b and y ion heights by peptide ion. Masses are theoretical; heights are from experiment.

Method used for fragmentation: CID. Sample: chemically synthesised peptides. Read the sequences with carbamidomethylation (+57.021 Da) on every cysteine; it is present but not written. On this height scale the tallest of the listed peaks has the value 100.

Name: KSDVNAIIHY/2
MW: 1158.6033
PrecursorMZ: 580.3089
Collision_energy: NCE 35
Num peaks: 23
182.081 2 y1
216.134 1 b2
308.158 1 b6++
308.676 1 y5++
319.140 38 y2
331.161 4 b3
421.243 1 b8++
430.230 3 b4
432.224 15 y3
472.745 1 y8++
489.772 100 b9++
516.261 1 y9++
544.273 2 b5
545.308 8 y4
615.310 4 b6
616.345 5 y5
728.394 15 b7
730.388 10 y6
829.457 8 y7
841.478 81 b8
944.484 9 y8
978.537 5 b9
1031.516 28 y9

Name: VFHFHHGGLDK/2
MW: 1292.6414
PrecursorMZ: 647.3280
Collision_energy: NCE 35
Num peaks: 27
245.137 1 y5++
247.144 1 b2
262.140 7 y2
375.224 1 y3
382.196 1 y7++
384.203 22 b3
403.198 1 b6++
431.709 2 b7++
432.245 6 y4
455.730 4 y8++
460.220 8 b8++
489.267 18 y5
516.762 8 b9++
524.260 100 y9++
531.271 11 b4
574.275 63 b10++
597.794 30 y10++
626.326 26 y6
668.330 13 b5
763.385 33 y7
805.389 14 b6
862.411 2 b7
910.453 36 y8
919.432 3 b8
1032.516 7 b9
1047.512 9 y9
1147.543 13 b10

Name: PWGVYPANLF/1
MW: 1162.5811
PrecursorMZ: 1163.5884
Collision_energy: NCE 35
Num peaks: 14
341.161 4 b3
393.213 1 y3
440.229 10 b4
464.250 1 y4
561.303 100 y5
603.293 47 b5
700.345 6 b6
724.366 60 y6
771.382 21 b7
823.435 2 y7
880.456 5 y8
885.425 19 b8
998.509 76 b9
1066.536 5 y9

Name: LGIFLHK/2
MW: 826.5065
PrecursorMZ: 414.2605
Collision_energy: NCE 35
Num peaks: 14
147.113 11 y1
171.113 18 b2
284.172 25 y2
284.197 25 b3
329.208 55 y5++
341.208 2 b6++
357.719 65 y6++
397.256 35 y3
431.265 6 b4
544.324 100 y4
544.349 100 b5
657.408 45 y5
681.408 34 b6
714.430 71 y6